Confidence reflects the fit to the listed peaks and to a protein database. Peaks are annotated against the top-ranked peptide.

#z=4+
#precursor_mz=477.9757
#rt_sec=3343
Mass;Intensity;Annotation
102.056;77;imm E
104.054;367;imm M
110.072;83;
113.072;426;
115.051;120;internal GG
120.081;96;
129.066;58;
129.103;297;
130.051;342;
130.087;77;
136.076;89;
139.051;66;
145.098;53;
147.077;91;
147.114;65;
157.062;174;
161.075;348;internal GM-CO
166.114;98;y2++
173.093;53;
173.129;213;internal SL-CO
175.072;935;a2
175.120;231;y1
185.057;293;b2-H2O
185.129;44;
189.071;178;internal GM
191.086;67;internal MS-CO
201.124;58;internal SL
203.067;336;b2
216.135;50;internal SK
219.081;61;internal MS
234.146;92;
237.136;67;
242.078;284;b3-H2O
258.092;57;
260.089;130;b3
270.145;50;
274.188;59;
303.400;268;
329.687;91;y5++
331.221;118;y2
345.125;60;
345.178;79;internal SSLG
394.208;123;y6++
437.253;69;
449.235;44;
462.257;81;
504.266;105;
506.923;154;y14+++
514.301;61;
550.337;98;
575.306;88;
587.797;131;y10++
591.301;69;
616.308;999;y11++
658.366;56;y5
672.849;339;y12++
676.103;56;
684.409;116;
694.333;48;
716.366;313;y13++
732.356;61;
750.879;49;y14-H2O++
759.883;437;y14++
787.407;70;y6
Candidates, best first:
- DSGMSSLGGSKDETPERR, probability 0.99
Modifications: none | Precursor error: +4.9 ppm | Share of listed intensity explained: 66% | Bonds covered: 11 of 17 | Protein: Mitochondrial import receptor subunit TOM22 homolog (mge, Q9VZL1) | Location: 13-30 | Protein's organism: Drosophila melanogaster | Observed mass: 1907.874 Da

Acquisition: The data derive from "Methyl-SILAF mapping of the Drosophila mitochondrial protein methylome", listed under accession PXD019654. The sample is from Drosophila melanogaster. Digest: trypsin. Precursors were fragmented using HCD.